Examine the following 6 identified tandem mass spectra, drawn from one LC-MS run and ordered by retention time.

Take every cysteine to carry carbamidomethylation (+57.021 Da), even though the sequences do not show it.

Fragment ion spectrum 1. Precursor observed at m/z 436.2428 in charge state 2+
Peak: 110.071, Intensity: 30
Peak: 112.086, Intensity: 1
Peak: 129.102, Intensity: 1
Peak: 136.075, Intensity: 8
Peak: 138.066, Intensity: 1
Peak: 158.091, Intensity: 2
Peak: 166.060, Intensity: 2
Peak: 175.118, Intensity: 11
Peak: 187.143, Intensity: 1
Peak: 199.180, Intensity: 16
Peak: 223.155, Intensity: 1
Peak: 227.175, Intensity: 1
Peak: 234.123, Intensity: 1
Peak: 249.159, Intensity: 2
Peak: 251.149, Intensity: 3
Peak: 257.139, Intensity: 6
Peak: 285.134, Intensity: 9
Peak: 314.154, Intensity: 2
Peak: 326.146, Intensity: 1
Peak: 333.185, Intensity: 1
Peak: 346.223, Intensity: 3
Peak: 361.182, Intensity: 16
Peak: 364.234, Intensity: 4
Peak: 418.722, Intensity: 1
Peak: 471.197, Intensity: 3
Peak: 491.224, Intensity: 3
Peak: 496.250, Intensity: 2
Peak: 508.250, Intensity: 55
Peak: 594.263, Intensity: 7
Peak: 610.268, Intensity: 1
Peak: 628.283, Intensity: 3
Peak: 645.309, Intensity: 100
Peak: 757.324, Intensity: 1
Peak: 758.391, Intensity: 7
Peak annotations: 175.12 -> y1; 361.18 -> y3; 508.25 -> y4; 645.31 -> y5; 758.39 -> y6; 227.18 -> b2; 364.23 -> b3; 158.09 -> y1-NH3; 491.22 -> y4-NH3; 628.28 -> y5-NH3; 314.15 -> y5-H2O 2+; 346.22 -> b3-H2O; 199.18 -> a2; 223.16 -> IH-CO internal; 251.15 -> IH internal; 257.14 -> HF-CO internal; 285.13 -> HF internal; 471.20 -> HFGE internal; 110.07 -> Imm-H; 112.09 -> Imm-R-NH3
Best hit: LIHFGER, almost certain, 99%
Calculated monoisotopic mass: 870.4712 Da; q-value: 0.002

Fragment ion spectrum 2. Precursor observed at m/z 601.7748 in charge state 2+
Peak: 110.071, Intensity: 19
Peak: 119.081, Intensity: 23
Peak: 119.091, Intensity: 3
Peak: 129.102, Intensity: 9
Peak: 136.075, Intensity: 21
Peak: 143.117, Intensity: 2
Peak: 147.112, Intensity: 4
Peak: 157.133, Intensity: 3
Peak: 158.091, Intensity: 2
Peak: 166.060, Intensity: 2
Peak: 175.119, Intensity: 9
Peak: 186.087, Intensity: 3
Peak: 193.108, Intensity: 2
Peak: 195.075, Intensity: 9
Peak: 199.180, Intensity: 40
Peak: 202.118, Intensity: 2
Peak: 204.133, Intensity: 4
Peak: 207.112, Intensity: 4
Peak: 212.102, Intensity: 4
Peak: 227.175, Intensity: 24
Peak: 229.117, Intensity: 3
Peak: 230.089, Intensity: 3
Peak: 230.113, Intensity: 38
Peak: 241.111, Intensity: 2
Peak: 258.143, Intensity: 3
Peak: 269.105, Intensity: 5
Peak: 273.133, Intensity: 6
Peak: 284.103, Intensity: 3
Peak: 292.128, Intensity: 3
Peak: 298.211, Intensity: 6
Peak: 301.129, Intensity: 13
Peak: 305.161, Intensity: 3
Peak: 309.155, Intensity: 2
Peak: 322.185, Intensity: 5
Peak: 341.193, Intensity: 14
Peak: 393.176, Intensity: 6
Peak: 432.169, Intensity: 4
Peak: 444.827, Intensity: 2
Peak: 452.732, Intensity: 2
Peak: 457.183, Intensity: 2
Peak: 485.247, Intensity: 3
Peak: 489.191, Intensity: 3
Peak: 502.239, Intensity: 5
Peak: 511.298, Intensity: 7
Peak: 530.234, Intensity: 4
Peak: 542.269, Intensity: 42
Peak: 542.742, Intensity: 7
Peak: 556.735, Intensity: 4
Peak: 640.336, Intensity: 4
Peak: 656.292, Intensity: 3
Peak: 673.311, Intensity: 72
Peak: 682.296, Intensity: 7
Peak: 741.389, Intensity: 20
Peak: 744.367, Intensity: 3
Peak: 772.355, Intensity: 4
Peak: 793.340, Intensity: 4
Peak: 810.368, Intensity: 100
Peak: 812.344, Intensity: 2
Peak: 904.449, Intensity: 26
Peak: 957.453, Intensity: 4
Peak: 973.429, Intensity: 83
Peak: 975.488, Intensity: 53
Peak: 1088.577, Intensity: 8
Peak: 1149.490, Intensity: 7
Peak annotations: 175.12 -> y1; 322.19 -> y2; 485.25 -> y3; 542.27 -> y4; 673.31 -> y5; 810.37 -> y6; 973.43 -> y7; 230.11 -> b2; 393.18 -> b3; 530.23 -> b4; 158.09 -> y1-NH3; 305.16 -> y2-NH3; 793.34 -> y6-NH3; 212.10 -> b2-H2O; 202.12 -> a2; 502.24 -> a4; 241.11 -> HM-CO internal; 269.11 -> HM internal; 273.13 -> YH-CO internal; 292.13 -> QY internal; 301.13 -> YH internal; 432.17 -> YHM internal; 489.19 -> YHMG internal; 110.07 -> Imm-H; 136.08 -> Imm-Y
Best hit: TQYHMGYFR, almost certain, 99%
Calculated monoisotopic mass: 1201.5339 Da; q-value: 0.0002

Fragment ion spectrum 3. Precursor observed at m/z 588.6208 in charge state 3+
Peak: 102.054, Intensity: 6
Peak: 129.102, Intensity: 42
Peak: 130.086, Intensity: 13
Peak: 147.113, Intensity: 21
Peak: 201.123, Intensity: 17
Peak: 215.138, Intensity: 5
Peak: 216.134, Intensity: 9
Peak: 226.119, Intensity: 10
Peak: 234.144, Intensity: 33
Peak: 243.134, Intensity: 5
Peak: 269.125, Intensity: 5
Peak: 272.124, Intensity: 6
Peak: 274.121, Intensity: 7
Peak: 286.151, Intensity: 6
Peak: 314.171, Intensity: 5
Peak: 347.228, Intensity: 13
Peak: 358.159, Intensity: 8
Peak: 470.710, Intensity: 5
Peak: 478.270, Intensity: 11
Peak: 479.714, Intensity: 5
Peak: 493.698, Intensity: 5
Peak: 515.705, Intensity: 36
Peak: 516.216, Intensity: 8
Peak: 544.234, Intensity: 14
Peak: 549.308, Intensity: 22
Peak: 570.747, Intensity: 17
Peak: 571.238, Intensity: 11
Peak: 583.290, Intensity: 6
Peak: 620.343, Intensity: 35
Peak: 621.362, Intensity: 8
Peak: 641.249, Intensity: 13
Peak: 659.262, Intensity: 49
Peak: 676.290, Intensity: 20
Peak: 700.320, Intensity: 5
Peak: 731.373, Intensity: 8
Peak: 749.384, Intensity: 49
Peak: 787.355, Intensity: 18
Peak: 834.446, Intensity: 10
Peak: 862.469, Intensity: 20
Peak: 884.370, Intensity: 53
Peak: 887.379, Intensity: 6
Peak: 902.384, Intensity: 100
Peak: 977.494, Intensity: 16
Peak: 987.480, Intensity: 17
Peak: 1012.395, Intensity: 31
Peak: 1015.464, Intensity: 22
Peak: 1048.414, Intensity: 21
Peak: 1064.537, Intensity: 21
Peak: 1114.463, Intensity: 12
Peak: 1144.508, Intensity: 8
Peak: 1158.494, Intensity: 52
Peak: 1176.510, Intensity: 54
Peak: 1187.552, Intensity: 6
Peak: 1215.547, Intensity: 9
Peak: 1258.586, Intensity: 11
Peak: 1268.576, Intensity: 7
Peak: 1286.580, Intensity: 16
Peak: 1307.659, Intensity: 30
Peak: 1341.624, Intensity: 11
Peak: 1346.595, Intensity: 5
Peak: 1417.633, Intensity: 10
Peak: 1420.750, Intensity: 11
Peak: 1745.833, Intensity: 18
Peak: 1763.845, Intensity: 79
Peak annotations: 147.11 -> y1; 234.14 -> y2; 347.23 -> y3; 478.27 -> y4; 549.31 -> y5; 620.34 -> y6; 749.38 -> y7; 862.47 -> y8; 977.49 -> y9; 286.15 -> b2; 544.23 -> b4; 659.26 -> b5; 787.36 -> b6; 902.38 -> b7; 1015.46 -> b8; 1144.51 -> b9; 1215.55 -> b10; 1286.58 -> b11; 1417.63 -> b12; 129.10 -> y1-H2O; 130.09 -> y1-NH3; 216.13 -> y2-H2O; 731.37 -> y7-H2O; 269.13 -> b2-NH3; 641.25 -> b5-H2O; 884.37 -> b7-H2O; 1268.58 -> b11-H2O; 102.05 -> a1; 1187.55 -> a10; 1258.59 -> a11; 1763.85 -> precursor; 201.12 -> LS internal; 215.14 -> LE-CO internal; 243.13 -> LE internal; 272.12 -> EAA internal; 274.12 -> AAM internal; 314.17 -> LEA internal; 358.16 -> DLE internal
Best hit: EREEDKDLEAAMLSK, almost certain, 99%
Calculated monoisotopic mass: 1762.8407 Da; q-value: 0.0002

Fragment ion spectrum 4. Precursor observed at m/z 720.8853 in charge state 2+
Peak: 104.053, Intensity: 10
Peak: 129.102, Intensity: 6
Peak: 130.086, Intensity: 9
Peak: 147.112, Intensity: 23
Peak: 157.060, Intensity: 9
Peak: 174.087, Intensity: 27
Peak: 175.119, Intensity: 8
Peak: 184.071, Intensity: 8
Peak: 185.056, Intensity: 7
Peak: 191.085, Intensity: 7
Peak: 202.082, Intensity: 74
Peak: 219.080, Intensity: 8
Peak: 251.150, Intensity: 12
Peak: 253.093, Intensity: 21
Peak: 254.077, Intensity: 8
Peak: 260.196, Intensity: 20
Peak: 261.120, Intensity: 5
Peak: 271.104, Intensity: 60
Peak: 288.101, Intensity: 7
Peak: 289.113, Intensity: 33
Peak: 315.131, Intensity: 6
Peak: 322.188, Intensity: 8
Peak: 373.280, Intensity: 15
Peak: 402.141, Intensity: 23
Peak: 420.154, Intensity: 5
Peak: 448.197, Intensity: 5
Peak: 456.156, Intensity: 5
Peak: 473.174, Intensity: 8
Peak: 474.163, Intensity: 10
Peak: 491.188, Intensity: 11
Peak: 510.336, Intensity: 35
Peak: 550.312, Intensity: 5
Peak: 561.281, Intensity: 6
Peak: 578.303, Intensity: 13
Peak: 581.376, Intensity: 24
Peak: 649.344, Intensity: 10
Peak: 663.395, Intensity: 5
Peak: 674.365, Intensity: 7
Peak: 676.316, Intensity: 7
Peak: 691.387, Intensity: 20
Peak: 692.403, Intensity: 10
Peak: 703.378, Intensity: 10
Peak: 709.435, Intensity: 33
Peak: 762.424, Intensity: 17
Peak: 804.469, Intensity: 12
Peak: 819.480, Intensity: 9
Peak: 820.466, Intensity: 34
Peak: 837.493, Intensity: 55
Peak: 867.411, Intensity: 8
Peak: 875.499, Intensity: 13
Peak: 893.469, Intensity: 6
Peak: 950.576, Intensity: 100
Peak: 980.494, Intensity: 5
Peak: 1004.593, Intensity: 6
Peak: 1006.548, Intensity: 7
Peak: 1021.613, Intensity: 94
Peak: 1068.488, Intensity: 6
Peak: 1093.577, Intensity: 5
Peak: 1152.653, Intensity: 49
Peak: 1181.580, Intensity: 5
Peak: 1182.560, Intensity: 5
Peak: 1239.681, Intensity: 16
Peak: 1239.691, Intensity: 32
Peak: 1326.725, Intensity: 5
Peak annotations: 147.11 -> y1; 260.20 -> y2; 373.28 -> y3; 510.34 -> y4; 581.38 -> y5; 709.44 -> y6; 837.49 -> y7; 950.58 -> y8; 1021.61 -> y9; 1152.65 -> y10; 1239.69 -> y11; 1326.73 -> y12; 202.08 -> b2; 289.11 -> b3; 420.15 -> b4; 491.19 -> b5; 1068.49 -> b10; 1181.58 -> b11; 129.10 -> y1-H2O; 130.09 -> y1-NH3; 692.40 -> y6-NH3; 820.47 -> y7-NH3; 1004.59 -> y9-NH3; 184.07 -> b2-H2O; 185.06 -> b2-NH3; 271.10 -> b3-H2O; 402.14 -> b4-H2O; 474.16 -> b5-NH3; 174.09 -> a2; 261.12 -> a3; 191.09 -> SM-CO internal; 219.08 -> SM internal; 251.15 -> HL internal; 322.19 -> AHL internal; 104.05 -> Imm-M
Best hit: NSSMALQQAHLLK, almost certain, 99%
Calculated monoisotopic mass: 1439.7555 Da; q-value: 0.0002

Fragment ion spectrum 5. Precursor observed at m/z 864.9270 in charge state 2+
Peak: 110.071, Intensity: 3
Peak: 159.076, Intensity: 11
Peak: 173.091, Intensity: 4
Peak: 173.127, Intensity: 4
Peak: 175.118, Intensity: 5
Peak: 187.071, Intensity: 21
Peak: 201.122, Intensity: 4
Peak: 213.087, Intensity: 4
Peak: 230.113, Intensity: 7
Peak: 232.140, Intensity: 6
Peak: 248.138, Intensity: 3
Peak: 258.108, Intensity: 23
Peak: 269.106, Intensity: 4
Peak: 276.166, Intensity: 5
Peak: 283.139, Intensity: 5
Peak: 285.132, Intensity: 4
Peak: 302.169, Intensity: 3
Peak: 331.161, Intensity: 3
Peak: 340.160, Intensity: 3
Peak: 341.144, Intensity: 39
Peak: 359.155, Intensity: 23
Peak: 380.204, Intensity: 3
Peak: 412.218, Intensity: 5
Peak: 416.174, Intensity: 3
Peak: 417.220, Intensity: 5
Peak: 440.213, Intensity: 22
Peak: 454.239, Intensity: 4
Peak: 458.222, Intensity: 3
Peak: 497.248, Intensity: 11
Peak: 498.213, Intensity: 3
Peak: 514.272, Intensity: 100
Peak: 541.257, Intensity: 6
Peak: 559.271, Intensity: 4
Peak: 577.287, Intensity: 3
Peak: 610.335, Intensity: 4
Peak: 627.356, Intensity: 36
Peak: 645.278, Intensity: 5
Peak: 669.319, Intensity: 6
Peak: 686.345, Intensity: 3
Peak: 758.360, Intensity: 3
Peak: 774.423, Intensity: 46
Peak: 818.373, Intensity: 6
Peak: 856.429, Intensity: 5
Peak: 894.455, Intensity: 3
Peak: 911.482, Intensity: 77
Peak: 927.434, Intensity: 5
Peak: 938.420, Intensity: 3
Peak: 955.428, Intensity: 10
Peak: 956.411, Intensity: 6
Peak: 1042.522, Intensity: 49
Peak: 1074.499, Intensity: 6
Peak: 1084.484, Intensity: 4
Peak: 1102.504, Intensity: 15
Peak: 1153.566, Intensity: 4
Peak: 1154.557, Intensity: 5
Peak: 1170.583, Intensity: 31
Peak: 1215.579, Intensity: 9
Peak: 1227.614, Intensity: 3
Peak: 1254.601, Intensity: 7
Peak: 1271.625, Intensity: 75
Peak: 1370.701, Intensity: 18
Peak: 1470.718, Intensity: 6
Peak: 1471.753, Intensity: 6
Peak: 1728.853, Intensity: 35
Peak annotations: 175.12 -> y1; 232.14 -> y2; 417.22 -> y4; 514.27 -> y5; 627.36 -> y6; 774.42 -> y7; 911.48 -> y8; 1042.52 -> y9; 1170.58 -> y10; 1271.63 -> y11; 1370.70 -> y12; 1471.75 -> y13; 187.07 -> b2; 258.11 -> b3; 359.16 -> b4; 458.22 -> b5; 559.27 -> b6; 818.37 -> b8; 955.43 -> b9; 1102.50 -> b10; 1215.58 -> b11; 497.25 -> y5-NH3; 610.34 -> y6-NH3; 894.46 -> y8-NH3; 1153.57 -> y10-NH3; 577.29 -> y10-NH3 2+; 1254.60 -> y11-NH3; 341.14 -> b4-H2O; 440.21 -> b5-H2O; 541.26 -> b6-H2O; 669.32 -> b7-H2O; 1084.48 -> b10-H2O; 159.08 -> a2; 230.11 -> a3; 331.16 -> a4; 927.43 -> a9; 1074.50 -> a10; 1728.85 -> precursor; 173.09 -> AT internal; 173.13 -> TV-CO internal; 201.12 -> TV internal; 269.11 -> MH internal; 283.14 -> PGQ internal; 285.13 -> HF internal; 302.17 -> TVT internal; 340.16 -> PGQG internal; 416.17 -> MHF internal; 498.21 -> TQMH internal; 110.07 -> Imm-H
Best hit: DAATVTQMHFLPGQGR, almost certain, 99%
Calculated monoisotopic mass: 1727.8413 Da; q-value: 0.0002

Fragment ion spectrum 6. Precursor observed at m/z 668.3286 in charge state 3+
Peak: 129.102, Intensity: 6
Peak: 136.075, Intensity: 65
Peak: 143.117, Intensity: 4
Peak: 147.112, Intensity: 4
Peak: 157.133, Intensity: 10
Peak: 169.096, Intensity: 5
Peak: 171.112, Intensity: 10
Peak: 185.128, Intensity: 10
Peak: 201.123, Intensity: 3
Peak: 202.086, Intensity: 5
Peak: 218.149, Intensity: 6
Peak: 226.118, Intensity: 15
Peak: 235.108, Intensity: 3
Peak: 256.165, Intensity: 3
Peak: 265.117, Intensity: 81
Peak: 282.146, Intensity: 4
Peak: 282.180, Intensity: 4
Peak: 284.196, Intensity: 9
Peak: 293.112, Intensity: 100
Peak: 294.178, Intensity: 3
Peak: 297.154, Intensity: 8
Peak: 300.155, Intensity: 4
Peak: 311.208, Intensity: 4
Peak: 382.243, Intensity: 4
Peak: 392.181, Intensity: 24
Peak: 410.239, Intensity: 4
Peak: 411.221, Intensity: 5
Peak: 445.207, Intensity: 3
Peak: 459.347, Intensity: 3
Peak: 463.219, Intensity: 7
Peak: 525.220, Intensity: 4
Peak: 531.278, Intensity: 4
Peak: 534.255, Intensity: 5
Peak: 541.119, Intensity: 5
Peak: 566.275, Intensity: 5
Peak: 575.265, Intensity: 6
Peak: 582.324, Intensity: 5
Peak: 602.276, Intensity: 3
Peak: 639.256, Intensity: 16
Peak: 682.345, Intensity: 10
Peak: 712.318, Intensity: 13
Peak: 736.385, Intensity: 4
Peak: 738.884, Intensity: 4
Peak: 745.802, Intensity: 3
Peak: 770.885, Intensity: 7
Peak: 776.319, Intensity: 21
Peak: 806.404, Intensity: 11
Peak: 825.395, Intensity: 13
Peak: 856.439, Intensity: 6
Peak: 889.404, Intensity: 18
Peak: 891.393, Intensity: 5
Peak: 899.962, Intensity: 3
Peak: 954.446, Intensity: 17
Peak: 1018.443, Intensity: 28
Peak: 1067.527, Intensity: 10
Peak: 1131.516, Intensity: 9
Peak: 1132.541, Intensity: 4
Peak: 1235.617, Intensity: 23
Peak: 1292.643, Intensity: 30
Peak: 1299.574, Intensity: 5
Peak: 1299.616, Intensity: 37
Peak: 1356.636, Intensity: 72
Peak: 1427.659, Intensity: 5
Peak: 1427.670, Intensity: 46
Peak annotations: 147.11 -> y1; 218.15 -> y2; 525.22 -> y4; 639.26 -> y5; 776.32 -> y6; 889.40 -> y7; 445.21 -> y7 2+; 1018.44 -> y8; 1131.52 -> y9; 566.28 -> y9 2+; 1299.62 -> y11; 1356.64 -> y12; 1427.67 -> y13; 770.89 -> y14 2+; 806.40 -> y15 2+; 293.11 -> b2; 392.18 -> b3; 463.22 -> b4; 129.10 -> y1-H2O; 201.12 -> y2-NH3; 712.32 -> y6-CH4SO; 954.45 -> y8-CH4SO; 1067.53 -> y9-CH4SO; 1235.62 -> y11-CH4SO; 1292.64 -> y12-CH4SO; 738.88 -> y14-CH4SO 2+; 265.12 -> a2; 143.12 -> VA-CO internal; 157.13 -> AL-CO internal; 169.10 -> PA internal; 171.11 -> VA internal; 185.13 -> AL internal; 226.12 -> AGP internal; 256.17 -> ALA internal; 282.15 -> EVA-H2O internal; 282.18 -> PAL internal; 284.20 -> VAL internal; 297.15 -> AGPA internal; 300.16 -> EVA internal; 411.22 -> PALE internal; 136.08 -> Imm-Y
Best hit: YEVALAGPALELHNCM(+15.99)AK, almost certain, 99%
Calculated monoisotopic mass: 2001.9652 Da; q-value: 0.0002

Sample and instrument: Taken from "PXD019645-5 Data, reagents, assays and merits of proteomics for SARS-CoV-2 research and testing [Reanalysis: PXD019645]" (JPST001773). The proteins had been digested by trypsin. Instrument used: Orbitrap Fusion Lumos.